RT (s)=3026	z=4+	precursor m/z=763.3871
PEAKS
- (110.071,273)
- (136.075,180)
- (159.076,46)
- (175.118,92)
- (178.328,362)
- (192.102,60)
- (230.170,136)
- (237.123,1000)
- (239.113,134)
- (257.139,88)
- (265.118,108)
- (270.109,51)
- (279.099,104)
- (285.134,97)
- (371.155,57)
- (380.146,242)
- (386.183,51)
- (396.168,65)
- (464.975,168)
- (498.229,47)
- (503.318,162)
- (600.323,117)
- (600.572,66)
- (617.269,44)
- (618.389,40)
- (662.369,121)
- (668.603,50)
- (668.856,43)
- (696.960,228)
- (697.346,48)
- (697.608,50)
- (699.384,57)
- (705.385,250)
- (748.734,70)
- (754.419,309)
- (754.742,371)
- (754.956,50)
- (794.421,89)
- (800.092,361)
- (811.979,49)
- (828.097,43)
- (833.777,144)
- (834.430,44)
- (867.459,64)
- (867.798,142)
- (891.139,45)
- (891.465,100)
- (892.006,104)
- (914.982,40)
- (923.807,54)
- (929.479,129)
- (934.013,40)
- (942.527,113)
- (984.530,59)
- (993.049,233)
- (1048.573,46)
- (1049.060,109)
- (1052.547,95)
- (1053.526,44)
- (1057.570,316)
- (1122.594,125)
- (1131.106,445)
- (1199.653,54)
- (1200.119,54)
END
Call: TYDATTHFETTC(cam)DDIK(tmt)NIYK(tmt)R, 99%
Mods: carbamidomethylation on C12, a TMT 6/10/11-plex tag on K16 and a TMT 6/10/11-plex tag on K20
Chemical formula: C128[13C]8H210N32[15N]2O43S
Monoisotopic mass: 3049.5221 Da
Explained intensity: 71%
Backbone bonds with an ion: 14 of 20
Protein's organism: Homo sapiens
Measured neutral mass: 3049.519 Da
Residues whose order the peaks leave open: T1-Y2, I15-K20
Peak identities:
110.071,H immonium
136.075,Y immonium
175.118,y1+
230.170,cleaved tag
237.123,a2+
239.113,int TH
257.139,int HF-CO
265.118,b2+
279.099,int YD
285.134,int HF
380.146,b3+
386.183,int THF
464.975,y7+++
503.318,y8+++
662.369,y12+++
668.603,y18++++
668.856,y18++++ 13C
696.960,y7++
705.385,y13+++
800.092,y15+++
811.979,y9++
833.777,y16+++
867.459,y17+++
867.798,y17+++ 13C
891.139,y18+++
892.006,y10++
929.479,y19+++
934.013,y11-NH3++
942.527,y11++
984.530,y12-NH3++
993.049,y12++
1048.573,y13-H2O++
1049.060,y13-NH3++
1057.570,y13++
1122.594,y14-NH3++
1131.106,y14++

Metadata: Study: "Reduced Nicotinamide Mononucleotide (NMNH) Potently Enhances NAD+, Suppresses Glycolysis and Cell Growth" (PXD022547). The origin of the sample is Homo sapiens. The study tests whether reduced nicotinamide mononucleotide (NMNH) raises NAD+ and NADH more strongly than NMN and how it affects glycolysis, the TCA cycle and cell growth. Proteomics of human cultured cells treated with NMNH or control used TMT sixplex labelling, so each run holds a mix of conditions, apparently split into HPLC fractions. Conditions of this sample: material: cultured cells. Digestion was done with trypsin. Instrument and fragmentation method: Orbitrap Fusion Lumos, HCD.